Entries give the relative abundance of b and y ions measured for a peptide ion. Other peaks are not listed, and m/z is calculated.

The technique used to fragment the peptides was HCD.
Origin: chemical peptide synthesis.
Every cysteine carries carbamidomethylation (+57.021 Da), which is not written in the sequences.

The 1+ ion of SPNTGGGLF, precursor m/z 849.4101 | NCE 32
166.086 11 y1+
185.092 66 b2+
279.170 12 y2+
299.135 54 b3+
400.183 100 b4+
450.235 11 y5+
457.204 45 b5+
514.226 28 b6+
551.282 41 y6+
571.247 60 b7+
665.325 12 y7+
684.331 73 b8+
762.378 47 y8+

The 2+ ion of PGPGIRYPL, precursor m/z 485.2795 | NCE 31
132.102 3 y1+
155.081 25 b2+
229.155 14 y2+
289.674 1 b6++
309.156 2 b4+
371.206 4 b7++
392.218 2 y3+
408.242 78 y7++
419.732 2 b8++
436.753 7 y8++
548.319 8 y4+
578.341 3 b6+
661.403 8 y5+
718.425 42 y6+
741.404 4 b7+
815.477 52 y7+
872.499 100 y8+

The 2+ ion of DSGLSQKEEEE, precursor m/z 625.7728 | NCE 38
148.060 100 y1+
203.066 35 b2+
260.088 41 b3+
277.103 10 y2+
373.172 16 b4+
460.204 8 b5+
552.246 6 b10++
663.283 37 y5+
791.342 8 y6+
845.400 16 b8+
878.374 29 y7+
974.443 14 b9+
1048.479 4 y9+

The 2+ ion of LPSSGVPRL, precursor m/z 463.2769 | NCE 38
132.102 9 y1+
211.144 7 b2+
271.176 3 y5++
298.176 2 b3+
385.256 16 y3+
406.735 8 y8++
484.324 4 y4+
541.346 18 y5+
628.378 45 y6+
715.410 100 y7+
812.462 17 y8+

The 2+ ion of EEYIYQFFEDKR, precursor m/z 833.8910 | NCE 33
175.119 22 y1+
259.092 92 b2+
303.214 89 y2+
418.241 12 y3+
422.156 68 b3+
485.243 2 y7++
535.240 11 b4+
547.283 9 y4+
566.775 12 y8++
623.317 6 y9++
694.352 28 y5+
698.303 3 b5+
704.848 8 y10++
826.362 1 b6+
841.420 53 y6+
969.479 45 y7+
1132.542 100 y8+
1245.626 23 y9+
1408.690 10 y10+

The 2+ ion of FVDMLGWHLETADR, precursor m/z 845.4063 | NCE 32
175.119 44 y1+
247.144 18 b2+
290.146 2 y2+
361.183 5 y3+
362.171 99 b3+
421.212 15 y7++
462.231 23 y4+
493.212 11 b4+
514.251 3 y8++
542.762 14 y9++
591.273 23 y5+
599.304 14 y10++
606.296 2 b5+
663.317 3 b6+
664.824 16 y11++
665.318 15 b11++
704.357 42 y6+
722.338 19 y12++
771.872 8 y13++
841.416 73 y7+
986.455 5 b8+
1027.496 28 y8+
1084.517 100 y9+
1099.539 5 b9+
1197.601 29 y10+
1328.642 10 y11+
1443.669 21 y12+
1515.694 2 b13+

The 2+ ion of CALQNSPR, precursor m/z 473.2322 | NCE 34
175.119 58 y1+
232.075 68 b2+
272.172 31 y2+
345.159 16 b3+
359.204 11 y3+
473.247 78 y4+
601.305 69 y5+
714.389 100 y6+
785.426 13 y7+

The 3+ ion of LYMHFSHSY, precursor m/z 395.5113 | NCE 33
182.081 85 y1+
247.106 10 y4++
269.113 100 y2+
277.155 6 b2+
320.640 11 y5++
389.169 74 y6++
406.172 45 y3+
454.690 23 y7++
493.204 37 y4+
536.221 6 y8++
640.273 43 y5+
777.331 34 y6+
779.354 5 b6+
908.372 5 y7+

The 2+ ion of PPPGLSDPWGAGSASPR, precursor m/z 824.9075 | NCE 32
175.119 2 y1+
195.113 6 b2+
272.172 2 y2+
359.204 1 y3+
462.271 2 b5+
493.246 2 y10++
574.294 3 y6+
645.331 2 y7+
664.330 12 b7+
702.353 5 y8+
727.855 21 y15++
761.383 1 b8+
776.381 100 y16++
888.432 3 y9+
985.485 70 y10+
1100.512 3 y11+
1187.544 7 y12+
1300.628 1 y13+
1357.650 4 y14+
1454.702 21 y15+
1551.755 2 y16+

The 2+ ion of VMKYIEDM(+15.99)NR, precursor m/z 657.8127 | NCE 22
175.119 2 y1+
231.116 10 b2+
289.162 2 y2+
359.211 13 b3+
436.197 10 y3+
522.274 22 b4+
542.758 100 y8++
551.224 11 y4+
608.278 21 y9++
635.359 15 b5+
680.267 28 y5+
764.401 6 b6+
793.351 31 y6+
879.428 8 b7+
956.414 53 y7+
1084.509 16 y8+

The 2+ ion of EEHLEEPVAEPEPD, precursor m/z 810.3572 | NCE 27
134.045 1 y1+
231.098 100 y2+
360.140 1 y3+
396.151 3 b3+
457.193 21 y4+
509.235 5 b4+
517.743 1 b9++
582.264 2 b10++
586.235 3 y5+
638.278 6 b5+
695.312 1 b12++
767.321 22 b6+
853.394 2 y8+
864.373 1 b7+
963.442 9 b8+
1034.479 10 b9+
1163.521 29 b10+
1361.622 1 y12+
1389.617 22 b12+

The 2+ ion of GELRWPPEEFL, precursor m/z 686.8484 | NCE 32
132.102 11 y1+
187.071 5 b2+
279.170 38 y2+
300.155 2 b3+
370.198 13 b6++
408.213 1 y3+
418.724 8 b7++
456.257 34 b4+
483.246 6 b8++
547.767 14 b9++
621.301 5 b10++
634.308 7 y5+
642.336 26 b5+
731.361 22 y6+
739.389 16 b6+
836.441 2 b7+
917.440 3 y7+
965.484 39 b8+
1073.542 5 y8+
1094.526 100 b9+
1186.625 3 y9+
1241.595 8 b10+